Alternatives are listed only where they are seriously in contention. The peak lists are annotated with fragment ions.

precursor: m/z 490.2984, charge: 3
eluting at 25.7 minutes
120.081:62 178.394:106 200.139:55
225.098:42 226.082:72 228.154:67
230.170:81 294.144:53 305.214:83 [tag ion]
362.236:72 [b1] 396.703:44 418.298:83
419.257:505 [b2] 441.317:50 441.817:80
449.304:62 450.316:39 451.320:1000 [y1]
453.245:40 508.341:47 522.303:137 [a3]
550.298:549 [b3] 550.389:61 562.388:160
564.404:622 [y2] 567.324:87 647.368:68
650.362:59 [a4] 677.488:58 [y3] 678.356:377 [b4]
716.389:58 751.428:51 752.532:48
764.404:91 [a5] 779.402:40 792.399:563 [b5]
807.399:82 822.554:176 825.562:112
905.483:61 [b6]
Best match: (tmtpro)-GGMQNLIK(tmtpro)
Est. probability: 99%
Molecular formula: C52[13C]14H115N13[15N]4O17S
Monoisotopic mass: 1467.8729 Da
Precursor mass error: +0.3 ppm
Explained intensity: 68%
Bonds covered: 7 of 7
Protein match: Signal recognition particle subunit SRP14 (SRP14, P38985)
Precursor neutral mass: 1467.873 Da
Residues the ladder does not order: none

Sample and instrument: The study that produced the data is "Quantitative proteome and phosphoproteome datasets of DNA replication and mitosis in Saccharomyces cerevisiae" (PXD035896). The sample was prepared from Saccharomyces cerevisiae. Cells harvested by centrifugation, rinsed with 20% TCA, digested, TMT-labelled and multiplexed; proteome and phosphopeptide-enriched fractions analysed on Orbitrap Fusion Lumos and Orbitrap Eclipse. Sample conditions: strain: W303; material: cells; genotype: wild type; medium: YEPD (yeast extract, peptone, glucose); method: TMT isobaric labelling. Enzyme: trypsin. Peptides were fragmented with HCD.